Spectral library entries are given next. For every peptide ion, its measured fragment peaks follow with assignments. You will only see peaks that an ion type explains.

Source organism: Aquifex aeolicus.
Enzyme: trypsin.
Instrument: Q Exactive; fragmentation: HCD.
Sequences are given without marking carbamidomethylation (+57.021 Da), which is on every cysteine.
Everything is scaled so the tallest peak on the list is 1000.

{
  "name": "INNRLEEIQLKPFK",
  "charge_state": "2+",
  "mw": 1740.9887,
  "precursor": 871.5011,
  "ms2": [[217.133,90,"int. PF-CO"],[242.187,69,"int. LK"],[245.128,114,"int. PF"],[294.181,122,"y2"],[373.221,54,"y3-H2O"],[391.234,918,"y3"],[498.279,47,"b4"],[519.330,110,"y4"],[862.503,86,"prec-H2O^2"],[862.994,136,"prec-NH3^2"],[869.451,118,"b7"],[982.531,135,"b8"],[1110.591,161,"b9"],[1195.678,61,"a10"],[1223.672,245,"b10"],[1351.765,1000,"b11"]]
}
Chance of being right: 0.99

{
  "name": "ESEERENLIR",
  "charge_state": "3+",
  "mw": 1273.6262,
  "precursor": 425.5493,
  "ms2": [[158.093,115,"y1-NH3"],[175.119,942,"y1"],[189.087,282,"a2"],[199.071,570,"b2-H2O"],[288.203,766,"y2"],[341.218,114,"int. NLI"],[392.228,178,"y6-NH3^2"],[400.741,727,"y6^2"],[401.288,443,"y3"],[456.256,411,"y7-H2O^2"],[456.755,453,"y7-H2O^2+i"],[465.262,1000,"y7^2"],[515.330,266,"y4"],[520.778,814,"y8-H2O^2"],[529.782,963,"y8^2"],[564.295,191,"y9-H2O^2"],[564.787,193,"y9-NH3^2"],[573.300,770,"y9^2"],[613.264,134,"b5-H2O"],[644.369,254,"y5"],[856.339,187,"b7-H2O"]]
}
Chance of being right: 0.99

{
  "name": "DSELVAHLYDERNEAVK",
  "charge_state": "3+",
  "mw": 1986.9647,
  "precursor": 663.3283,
  "ms2": [[175.071,363,"a2"],[185.055,211,"b2-H2O"],[203.066,255,"b2"],[209.104,144,"int. AH"],[215.140,76,"int. EL-CO"],[243.134,85,"int. EL"],[246.182,100,"y2"],[251.149,103,"int. HL"],[308.172,111,"int. VAH"],[314.097,675,"b3-H2O"],[322.187,82,"int. AHL"],[332.108,605,"b3"],[423.226,638,"y7^2"],[445.194,336,"b4"],[544.264,106,"b5"],[552.965,84,"y14^3"],[657.323,98,"prec-H2O^3"],[687.342,575,"y11^2"],[722.865,1000,"y12^2"],[752.354,97,"b7"],[763.889,80,"y13-NH3^2"],[772.393,698,"y13^2"],[828.939,284,"y14^2"],[829.435,332,"y14^2+i"],[836.385,135,"b14^2"],[845.443,135,"y7"],[871.899,83,"b15^2"],[884.951,93,"y15-NH3^2"],[893.460,253,"y15^2"],[921.433,115,"b16^2"],[921.936,162,"b16^2+i"],[1123.533,271,"y9"],[1143.537,82,"b10"],[1144.547,98,"b10+i"],[1236.625,288,"y10"]]
}
Chance of being right: 0.99

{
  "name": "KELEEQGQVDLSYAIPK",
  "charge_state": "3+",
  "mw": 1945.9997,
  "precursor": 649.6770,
  "ms2": [[226.155,163,"y2-H2O"],[244.165,1000,"y2"],[357.249,142,"y3"],[591.350,150,"y5"],[629.311,234,"b5"],[678.390,492,"y6"],[757.371,180,"b6"],[791.458,204,"y7"],[814.394,133,"b7"],[906.495,495,"y8"],[925.430,169,"b8-NH3"],[942.454,449,"b8"],[1005.557,289,"y9"]]
}
Chance of being right: 0.99

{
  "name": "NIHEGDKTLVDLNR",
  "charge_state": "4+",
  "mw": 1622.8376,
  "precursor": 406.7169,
  "ms2": [[175.120,171,"y1"],[185.165,128,"int. LV-CO"],[187.144,104,"int. TL-CO"],[200.139,1000,"a2"],[213.160,105,"int. LV"],[215.139,73,"int. TL"],[228.135,188,"b2"],[251.151,42,"int. IH"],[259.139,40,"y4^2"],[272.135,172,"y2-NH3"],[289.162,470,"y2"],[402.247,401,"y3"],[448.215,53,"b8^2"],[466.242,50,"y12^3"],[496.250,80,"b9-NH3^2"],[499.261,83,"y4-H2O"],[500.254,44,"y4-NH3"],[504.757,70,"b9^2"],[517.273,741,"y4"],[616.345,144,"y5"],[729.423,51,"y6"]]
}
Chance of being right: 0.99